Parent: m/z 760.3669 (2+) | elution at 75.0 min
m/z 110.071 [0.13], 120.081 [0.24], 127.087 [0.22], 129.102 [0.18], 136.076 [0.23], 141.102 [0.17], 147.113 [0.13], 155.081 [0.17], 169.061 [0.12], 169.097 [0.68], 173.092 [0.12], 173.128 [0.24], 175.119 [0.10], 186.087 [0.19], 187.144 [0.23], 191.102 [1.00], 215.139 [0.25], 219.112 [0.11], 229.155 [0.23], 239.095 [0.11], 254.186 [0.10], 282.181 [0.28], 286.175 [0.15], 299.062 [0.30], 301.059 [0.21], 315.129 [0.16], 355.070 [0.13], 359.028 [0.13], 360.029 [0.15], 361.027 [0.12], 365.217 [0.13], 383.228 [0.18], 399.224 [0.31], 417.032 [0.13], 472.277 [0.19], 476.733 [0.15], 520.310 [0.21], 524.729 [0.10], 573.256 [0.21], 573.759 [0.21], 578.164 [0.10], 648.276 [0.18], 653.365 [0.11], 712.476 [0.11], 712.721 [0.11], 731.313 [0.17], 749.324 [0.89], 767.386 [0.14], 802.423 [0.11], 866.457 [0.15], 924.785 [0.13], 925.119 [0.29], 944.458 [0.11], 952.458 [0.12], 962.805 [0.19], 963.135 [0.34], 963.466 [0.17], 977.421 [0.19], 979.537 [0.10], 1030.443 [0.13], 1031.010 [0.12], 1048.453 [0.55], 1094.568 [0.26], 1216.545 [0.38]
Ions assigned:
  110.071 imm H
  120.081 imm F
  136.076 imm Y
  173.092 y2-18
  191.102 y2
  219.112 b2
  282.181 int PAI
  286.175 y3-18
  383.228 int PAIT
  472.277 y5
  524.729 b9(2+)
  573.256 b10(2+)
  573.759 b10(2+) isotope
  648.276 b5
  731.313 b6-18
  749.324 b6
  977.421 b8
  1030.443 b9-18
  1048.453 b9
  1216.545 b11
Top hit: AFYEHTPMAPAITA [confident]
Molecular formula: C70H102N16O20S | Error: +1.0 ppm | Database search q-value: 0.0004 | Source protein: assimilatory sulfite reductase (NADPH) (A0A0F7SFS4) | Residues: 1411-1424 | Protein's organism: Phaffia rhodozyma

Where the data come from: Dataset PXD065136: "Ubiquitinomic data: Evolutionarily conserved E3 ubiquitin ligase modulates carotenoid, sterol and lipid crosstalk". The material is from Phaffia rhodozyma. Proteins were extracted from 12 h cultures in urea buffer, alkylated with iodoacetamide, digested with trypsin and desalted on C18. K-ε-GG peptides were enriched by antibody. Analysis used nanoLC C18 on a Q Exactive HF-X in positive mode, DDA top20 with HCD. Sample conditions: strain: CBS 6938; material: cells; time: 12 h culture; extract: K-ε-GG ubiquitin remnant peptide enrichment. Protease for the digest: trypsin. The instrument in this experiment was Q Exactive HF-X; ions were fragmented by HCD.